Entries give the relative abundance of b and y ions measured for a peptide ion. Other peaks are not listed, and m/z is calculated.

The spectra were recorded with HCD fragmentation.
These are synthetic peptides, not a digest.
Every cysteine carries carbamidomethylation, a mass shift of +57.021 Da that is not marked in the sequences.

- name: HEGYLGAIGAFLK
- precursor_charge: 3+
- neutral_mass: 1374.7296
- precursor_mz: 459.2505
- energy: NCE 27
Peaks
- 147.1128 (rel. 6.0) y1
- 260.1969 (rel. 10.0) y2
- 267.1088 (rel. 17.0) b2
- 300.6425 (rel. 4.0) b5^2
- 324.1302 (rel. 10.0) b3
- 324.7076 (rel. 12.0) y6^2
- 329.1532 (rel. 5.0) b6^2
- 364.6718 (rel. 2.0) b7^2
- 407.2653 (rel. 8.0) y3
- 478.3024 (rel. 8.0) y4
- 487.1936 (rel. 41.0) b4
- 535.3239 (rel. 100.0) y5
- 600.2776 (rel. 9.0) b5
- 648.4079 (rel. 33.0) y6
- 657.2991 (rel. 47.0) b6
- 719.4450 (rel. 7.0) y7
- 728.3362 (rel. 57.0) b7
- 776.4665 (rel. 19.0) y8

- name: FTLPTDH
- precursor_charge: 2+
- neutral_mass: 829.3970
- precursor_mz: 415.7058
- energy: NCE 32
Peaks
- 156.0768 (rel. 48.0) y1
- 235.1057 (rel. 10.0) y4^2
- 249.1234 (rel. 18.0) b2
- 271.1037 (rel. 40.0) y2
- 372.1514 (rel. 21.0) y3
- 469.2041 (rel. 100.0) y4
- 582.2882 (rel. 23.0) y5
- 683.3359 (rel. 5.0) y6

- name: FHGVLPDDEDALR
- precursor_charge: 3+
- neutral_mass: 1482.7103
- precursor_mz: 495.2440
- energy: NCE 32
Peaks
- 175.1190 (rel. 30.0) y1
- 285.1346 (rel. 40.0) b2
- 288.2030 (rel. 17.0) y2
- 326.1843 (rel. 3.0) b6^2
- 342.1561 (rel. 41.0) b3
- 359.2401 (rel. 58.0) y3
- 441.2245 (rel. 62.0) b4
- 465.7118 (rel. 25.0) y8^2
- 474.2671 (rel. 90.0) y4
- 554.3085 (rel. 100.0) b5
- 603.3097 (rel. 41.0) y5
- 718.3366 (rel. 49.0) y6
- 766.3882 (rel. 6.0) b7
- 833.3635 (rel. 45.0) y7
- 881.4152 (rel. 9.0) b8
- 930.4163 (rel. 10.0) y8

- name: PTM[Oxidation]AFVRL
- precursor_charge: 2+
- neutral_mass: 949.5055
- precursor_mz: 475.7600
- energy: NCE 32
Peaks
- 132.1019 (rel. 5.3) y1
- 199.1077 (rel. 34.0) b2
- 288.2030 (rel. 11.7) y2
- 346.1431 (rel. 9.6) b3
- 376.7098 (rel. 6.4) y6^2
- 387.2714 (rel. 16.0) y3
- 410.2127 (rel. 7.4) b7^2
- 417.1802 (rel. 4.3) b4
- 427.2336 (rel. 11.7) y7^2
- 534.3398 (rel. 38.3) y4
- 564.2487 (rel. 3.2) b5
- 605.3770 (rel. 100.0) y5
- 752.4124 (rel. 59.6) y6
- 853.4600 (rel. 73.4) y7

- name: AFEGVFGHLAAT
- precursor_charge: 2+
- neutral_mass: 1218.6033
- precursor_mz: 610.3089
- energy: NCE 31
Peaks
- 120.0655 (rel. 34.0) y1
- 191.1026 (rel. 16.0) y2
- 219.1128 (rel. 100.0) b2
- 348.1554 (rel. 7.0) b3
- 405.1768 (rel. 18.0) b4
- 504.2453 (rel. 6.0) b5
- 512.2827 (rel. 11.0) y5
- 569.3042 (rel. 16.0) y6
- 716.3726 (rel. 30.0) y7
- 845.3940 (rel. 7.0) b8
- 872.4625 (rel. 42.0) y9
- 958.4781 (rel. 16.0) b9
- 1001.5051 (rel. 38.0) y10
- 1029.5153 (rel. 18.0) b10
- 1100.5524 (rel. 11.0) b11

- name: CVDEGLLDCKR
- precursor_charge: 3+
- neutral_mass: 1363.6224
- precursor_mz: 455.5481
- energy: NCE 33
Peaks
- 175.1190 (rel. 29.1) y1
- 260.1064 (rel. 15.2) b2
- 289.6394 (rel. 7.6) y4^2
- 303.2139 (rel. 7.6) y2
- 346.1814 (rel. 25.3) y5^2
- 375.1333 (rel. 8.9) b3
- 402.7234 (rel. 8.9) y6^2
- 431.2342 (rel. 39.2) y7^2
- 463.2446 (rel. 48.1) y3
- 495.7555 (rel. 17.7) y8^2
- 504.1759 (rel. 2.5) b4
- 553.2690 (rel. 46.8) y9^2
- 561.1973 (rel. 5.1) b5
- 578.2715 (rel. 100.0) y4
- 602.8032 (rel. 8.9) y10^2
- 691.3556 (rel. 86.1) y5
- 804.4396 (rel. 8.9) y6
- 861.4611 (rel. 31.6) y7
- 990.5037 (rel. 3.8) y8
- 1105.5306 (rel. 2.5) y9

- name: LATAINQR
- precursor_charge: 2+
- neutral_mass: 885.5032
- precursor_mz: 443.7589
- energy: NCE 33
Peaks
- 175.1190 (rel. 35.7) y1
- 185.1284 (rel. 7.1) b2
- 286.1761 (rel. 21.4) b3
- 303.1775 (rel. 7.1) y2
- 417.2205 (rel. 35.7) y3
- 530.3045 (rel. 53.6) y4
- 601.3416 (rel. 100.0) y5

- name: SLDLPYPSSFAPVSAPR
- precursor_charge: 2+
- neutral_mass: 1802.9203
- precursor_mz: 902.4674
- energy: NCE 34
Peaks
- 175.1190 (rel. 2.0) y1
- 201.1234 (rel. 36.0) b2
- 272.1717 (rel. 8.0) y2
- 316.1503 (rel. 100.0) b3
- 343.2088 (rel. 4.0) y3
- 429.2344 (rel. 4.0) b4
- 430.2408 (rel. 6.0) y4
- 526.2871 (rel. 5.0) b5
- 529.3093 (rel. 1.0) y5
- 558.2958 (rel. 12.0) y11^2
- 626.3621 (rel. 34.0) y6
- 639.8275 (rel. 3.0) y12^2
- 688.3539 (rel. 2.0) y13^2
- 689.3505 (rel. 2.0) b6
- 697.3992 (rel. 15.0) y7
- 844.4676 (rel. 10.0) y8
- 931.4996 (rel. 12.0) y9
- 1018.5316 (rel. 14.0) y10
- 1115.5844 (rel. 100.0) y11
- 1278.6477 (rel. 12.0) y12
- 1375.7004 (rel. 62.0) y13
- 1603.8115 (rel. 1.0) y15

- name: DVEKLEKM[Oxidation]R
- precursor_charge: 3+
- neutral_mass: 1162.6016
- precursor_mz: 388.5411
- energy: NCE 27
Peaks
- 175.1190 (rel. 10.3) y1
- 215.1026 (rel. 6.9) b2
- 225.6283 (rel. 3.4) y3^2
- 322.1544 (rel. 6.9) y2
- 346.6916 (rel. 5.7) y5^2
- 410.7391 (rel. 25.3) y6^2
- 450.2493 (rel. 8.0) y3
- 475.2604 (rel. 100.0) y7^2
- 524.7946 (rel. 12.6) y8^2
- 579.2919 (rel. 9.2) y4
- 585.3243 (rel. 2.3) b5
- 692.3760 (rel. 13.8) y5
- 714.3668 (rel. 1.1) b6

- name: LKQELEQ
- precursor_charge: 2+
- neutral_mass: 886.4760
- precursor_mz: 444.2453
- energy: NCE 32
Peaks
- 147.0764 (rel. 100.0) y1
- 242.1863 (rel. 18.0) b2
- 276.1190 (rel. 8.0) y2
- 306.6894 (rel. 2.0) b5^2
- 370.2449 (rel. 15.0) b3
- 389.2031 (rel. 3.0) y3
- 499.2875 (rel. 24.0) b4
- 612.3715 (rel. 12.0) b5
- 741.4141 (rel. 9.0) b6
- 774.3992 (rel. 15.0) y6